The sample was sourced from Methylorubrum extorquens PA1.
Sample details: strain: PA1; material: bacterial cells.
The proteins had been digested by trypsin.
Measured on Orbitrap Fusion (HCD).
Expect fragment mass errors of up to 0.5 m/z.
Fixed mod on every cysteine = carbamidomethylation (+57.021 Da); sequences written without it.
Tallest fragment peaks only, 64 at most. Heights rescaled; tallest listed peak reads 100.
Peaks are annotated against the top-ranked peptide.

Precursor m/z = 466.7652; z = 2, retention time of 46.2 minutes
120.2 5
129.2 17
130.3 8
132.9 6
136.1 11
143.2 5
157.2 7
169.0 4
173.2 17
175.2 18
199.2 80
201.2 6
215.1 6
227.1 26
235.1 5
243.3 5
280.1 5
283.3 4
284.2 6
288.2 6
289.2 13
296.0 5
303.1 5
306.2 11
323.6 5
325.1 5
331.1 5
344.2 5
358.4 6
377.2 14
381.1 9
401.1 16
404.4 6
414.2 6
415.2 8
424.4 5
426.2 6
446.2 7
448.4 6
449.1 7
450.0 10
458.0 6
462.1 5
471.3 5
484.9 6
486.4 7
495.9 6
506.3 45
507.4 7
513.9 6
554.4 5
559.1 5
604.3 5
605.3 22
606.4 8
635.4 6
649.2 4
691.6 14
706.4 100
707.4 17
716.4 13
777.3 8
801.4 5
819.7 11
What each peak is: 706.4 [y6] | 199.2 [a2] | 506.3 [y4] | 227.1 [b2] | 605.3 [y5] | 175.2 [y1] | 707.4 [y6 iso1] | 377.2 [y3] | 289.2 [y2-NH3] | 306.2 [y2] | 819.7 [y7] | 606.4 [y5 iso1] | 157.2 [y1-H2O] | 507.4 [y4 iso1] | 288.2 [y2-H2O]
Proposed peptides:
1. LLTVEAMR: almost certain
Error: -0.3 ppm
Matched intensity: 53%
Bonds covered: 7 of 7
Organism: Methylorubrum extorquens
Measured neutral mass: 931.516 Da